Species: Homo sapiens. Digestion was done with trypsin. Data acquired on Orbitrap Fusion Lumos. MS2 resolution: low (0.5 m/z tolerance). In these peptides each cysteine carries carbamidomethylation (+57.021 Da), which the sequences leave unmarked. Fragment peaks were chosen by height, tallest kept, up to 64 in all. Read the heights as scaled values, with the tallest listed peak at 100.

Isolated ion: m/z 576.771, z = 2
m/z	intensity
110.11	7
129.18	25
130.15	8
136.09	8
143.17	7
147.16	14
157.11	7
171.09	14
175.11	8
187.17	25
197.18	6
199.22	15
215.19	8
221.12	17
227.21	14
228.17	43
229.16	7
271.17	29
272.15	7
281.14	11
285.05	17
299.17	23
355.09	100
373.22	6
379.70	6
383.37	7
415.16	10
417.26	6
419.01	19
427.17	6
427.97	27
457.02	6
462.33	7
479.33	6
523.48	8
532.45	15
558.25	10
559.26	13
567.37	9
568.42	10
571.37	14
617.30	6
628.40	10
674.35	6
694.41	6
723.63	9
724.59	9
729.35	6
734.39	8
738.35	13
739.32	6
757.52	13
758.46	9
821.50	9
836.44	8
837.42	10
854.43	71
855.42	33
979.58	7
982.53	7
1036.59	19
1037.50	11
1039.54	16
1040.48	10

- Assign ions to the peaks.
  147.16 is y1, 628.40 is y5, 854.43 is y7, 427.97 is y7^2, 1039.54 is y9, 228.17 is b2, 299.17 is b3, 129.18 is y1-H2O, 836.44 is y7-H2O, 837.42 is y7-NH3, 281.14 is b3-H2O, 271.17 is a3, 136.09 is immonium Y, 855.42 is y7 isotope, 1040.48 is y9 isotope

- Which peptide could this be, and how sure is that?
  LNAPENGYM(+15.99)K, almost certain